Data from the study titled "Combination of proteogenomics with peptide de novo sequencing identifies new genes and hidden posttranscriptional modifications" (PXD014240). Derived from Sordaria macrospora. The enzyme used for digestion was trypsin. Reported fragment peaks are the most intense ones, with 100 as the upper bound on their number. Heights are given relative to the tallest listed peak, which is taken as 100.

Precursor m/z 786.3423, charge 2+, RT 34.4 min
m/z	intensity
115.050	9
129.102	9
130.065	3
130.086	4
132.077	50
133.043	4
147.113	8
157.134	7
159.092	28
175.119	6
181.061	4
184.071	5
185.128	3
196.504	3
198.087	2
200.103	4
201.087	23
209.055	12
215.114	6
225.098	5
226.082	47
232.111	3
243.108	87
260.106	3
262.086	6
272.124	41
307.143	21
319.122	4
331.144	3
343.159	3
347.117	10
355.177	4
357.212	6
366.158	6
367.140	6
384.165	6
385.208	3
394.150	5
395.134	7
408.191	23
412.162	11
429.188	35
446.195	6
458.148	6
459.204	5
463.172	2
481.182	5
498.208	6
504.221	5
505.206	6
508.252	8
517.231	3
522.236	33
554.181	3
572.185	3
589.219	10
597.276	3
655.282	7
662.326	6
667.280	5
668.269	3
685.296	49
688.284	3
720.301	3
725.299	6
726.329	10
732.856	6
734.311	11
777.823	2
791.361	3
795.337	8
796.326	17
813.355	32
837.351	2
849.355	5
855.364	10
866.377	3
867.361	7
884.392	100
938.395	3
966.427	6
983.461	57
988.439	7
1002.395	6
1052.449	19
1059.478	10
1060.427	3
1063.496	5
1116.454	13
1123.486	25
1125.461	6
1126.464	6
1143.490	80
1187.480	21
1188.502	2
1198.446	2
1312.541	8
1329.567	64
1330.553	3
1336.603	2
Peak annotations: 884.392 is y7, 243.108 is b2, 1143.490 is y9, 1329.567 is y10, 983.461 is y8, 685.296 is y5, 226.082 is b2-NH3, 429.188 is b3, 522.236 is y4, 813.355 is y6, 159.092 is W immonium, 408.191 is y3, 307.143 is y2, 796.326 is y6-NH3, 412.162 is b3-NH3, 347.117 is int. WC(+57.02), 589.219 is b4, 129.102 is y1-H2O, 1312.541 is y10-NH3, 795.337 is y6-H2O, 147.113 is y1, 867.361 is y7-NH3, 1126.464 is y9-NH3, 966.427 is y8-NH3, 215.114 is a2, 505.206 is y4-NH3, 262.086 is int. TC(+57.02), 667.280 is y5-H2O, 225.098 is b2-H2O, 459.204 is int. C(+57.02)VAQ, 504.221 is y4-H2O, 319.122 is int. WC(+57.02)-CO, 130.086 is y1-NH3, 200.103 is int. AQ, 133.043 is C(cam) immonium, 866.377 is y7-H2O, 260.106 is int. C(+57.02)V, 232.111 is int. C(+57.02)V-CO, 668.269 is y5-NH3, 688.284 is b5, 331.144 is int. C(+57.02)VA, 777.823 is precursor-NH3++
Potential peptides:
1. NQWC(+57.02)VAQYNTC(+57.02)K (0.99)
Modifications: carbamidomethylation on C4 and carbamidomethylation on C11
Formula: C66H98N20O21S2
Theoretical neutral mass: 1570.6657 Da
Error: +2.8 ppm
Bond coverage: 10 of 11
Source protein: DUF7707 domain-containing protein (SMACR_04937, A0A8S8ZJC3)
Precursor neutral mass: 1570.670 Da
Residues the ladder does not order: N1-Q2
Likely co-fragmented peptide: AEAIANM(+15.99)EAM(+15.99)GFER (2+, m/z 786.35): 175.119 is y1, 201.087 is b2, 272.124 is b3, 385.208 is b4, 508.252 is y4, 655.282 is y5, 855.364 is y7, 1002.395 is y8, 1187.480 is y10